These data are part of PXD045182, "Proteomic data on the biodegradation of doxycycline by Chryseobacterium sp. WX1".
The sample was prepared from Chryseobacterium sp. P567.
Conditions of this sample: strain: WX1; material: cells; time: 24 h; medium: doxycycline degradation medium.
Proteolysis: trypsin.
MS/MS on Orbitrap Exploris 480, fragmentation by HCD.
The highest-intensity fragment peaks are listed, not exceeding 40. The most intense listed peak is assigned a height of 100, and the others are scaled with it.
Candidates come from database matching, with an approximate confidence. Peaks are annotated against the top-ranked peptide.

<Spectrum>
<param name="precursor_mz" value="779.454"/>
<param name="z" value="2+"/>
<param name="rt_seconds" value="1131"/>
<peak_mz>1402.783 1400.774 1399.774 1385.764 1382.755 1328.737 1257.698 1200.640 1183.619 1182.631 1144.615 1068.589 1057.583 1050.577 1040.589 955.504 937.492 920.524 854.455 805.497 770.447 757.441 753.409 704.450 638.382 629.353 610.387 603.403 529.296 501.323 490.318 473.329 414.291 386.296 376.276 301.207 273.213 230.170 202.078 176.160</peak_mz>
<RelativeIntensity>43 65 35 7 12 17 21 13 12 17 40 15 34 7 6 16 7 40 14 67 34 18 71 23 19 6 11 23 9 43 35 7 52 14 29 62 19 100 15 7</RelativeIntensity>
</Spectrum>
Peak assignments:
y1 +K(tmt): 376.276
y2 +N: 490.318
y3 +L: 603.403
y4 +T: 704.450
y5 +T: 805.497
y6 +D: 920.524
y7 +H: 1057.583
y7++: 529.296
y8 +S: 1144.615
y9 +L: 1257.698
y9++: 629.353
b1 +(tmt)-A: 301.207
b2 +L: 414.291
b3 +S: 501.323
b4 +H: 638.382
b5 +D: 753.409
b6 +T: 854.455
b7 +T: 955.504
b8 +L: 1068.589
b9 +N: 1182.631
b7-H2O: 937.492
b8-H2O: 1050.577
a1: 273.213
a2: 386.296
a3: 473.329
a4: 610.387
a8: 1040.589
parent-H2O++: 770.447
cleaved tag: 230.170
Leading candidate: (tmt)-ALSHDTTLNK(tmt) - confident
Modifications: a TMT 6/10/11-plex tag on the N-terminus and a TMT 6/10/11-plex tag on K10; Chemical formula: C62[13C]8H118N16[15N]2O21; Calculated monoisotopic mass: 1556.8928 Da; Measured neutral mass: 1556.893 Da